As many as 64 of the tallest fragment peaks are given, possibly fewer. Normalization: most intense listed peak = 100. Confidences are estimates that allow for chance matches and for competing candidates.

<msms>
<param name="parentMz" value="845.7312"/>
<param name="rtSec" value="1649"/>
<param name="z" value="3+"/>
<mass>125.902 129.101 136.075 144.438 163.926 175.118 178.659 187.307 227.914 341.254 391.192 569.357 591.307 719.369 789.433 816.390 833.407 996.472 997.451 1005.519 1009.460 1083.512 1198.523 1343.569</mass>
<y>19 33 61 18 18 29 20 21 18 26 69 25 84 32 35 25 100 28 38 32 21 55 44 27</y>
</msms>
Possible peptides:
- KVIVEGYTDSTGSDSYNQSLSER - 99%
Mods: none
Elemental formula: C106H167N29O43
Monoisotopic mass: 2534.1773 Da
Mass error: -2.2 ppm
Residues whose order the peaks leave open: K1-I3, V4-E5, G6-D9, S10-S13, S19-L20, S21-E22
Identified fragments:
136.075,Y immonium
175.118,y_1
341.254,b_3
391.192,y_3
569.357,b_5
591.307,y_5
719.369,y_6
816.390,y_7-NH3
833.407,y_7
996.472,y_8
1005.519,b_9
1083.512,y_9
1198.523,y_10

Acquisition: The proteins underwent trypsin digestion. MS instrument: Orbitrap Exploris 480 | fragmentation: HCD.